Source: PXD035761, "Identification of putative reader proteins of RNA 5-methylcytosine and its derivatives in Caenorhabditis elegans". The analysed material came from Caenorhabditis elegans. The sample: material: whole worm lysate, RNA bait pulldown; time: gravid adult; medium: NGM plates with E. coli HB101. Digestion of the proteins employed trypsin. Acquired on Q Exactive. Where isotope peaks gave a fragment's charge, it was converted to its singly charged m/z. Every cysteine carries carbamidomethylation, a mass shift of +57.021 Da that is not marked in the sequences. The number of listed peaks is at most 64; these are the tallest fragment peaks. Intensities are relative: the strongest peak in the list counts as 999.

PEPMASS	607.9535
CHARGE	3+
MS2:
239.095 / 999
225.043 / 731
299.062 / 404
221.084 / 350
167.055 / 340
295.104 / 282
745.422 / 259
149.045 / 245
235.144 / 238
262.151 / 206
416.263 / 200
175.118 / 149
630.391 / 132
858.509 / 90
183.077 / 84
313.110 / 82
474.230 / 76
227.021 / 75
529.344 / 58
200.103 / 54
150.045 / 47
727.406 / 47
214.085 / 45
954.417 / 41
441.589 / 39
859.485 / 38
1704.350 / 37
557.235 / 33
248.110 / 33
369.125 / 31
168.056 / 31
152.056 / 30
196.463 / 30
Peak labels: 175.12 = y(1) | 416.26 = y(3) | 529.34 = y(4) | 630.39 = y(5) | 745.42 = y(6) | 858.51 = y(7) | 200.10 = b(2) | 557.24 = b(5) | 727.41 = y(6)-H2O | 183.08 = b(2)-NH3
Rank 1: AQQDNMEM[+15.9949]LDTILQR
Match confidence: low, 55%
Lower-ranked matches: AQQDNM[+15.9949]EMLDTILQR (low, 45%)
The site of the modification is ambiguous.
Protein: Saccharopine dehydrogenase (aass-1, U4PFH6)
Position in protein: 121-135
Species: Caenorhabditis elegans
Observed mass: 1820.839 Da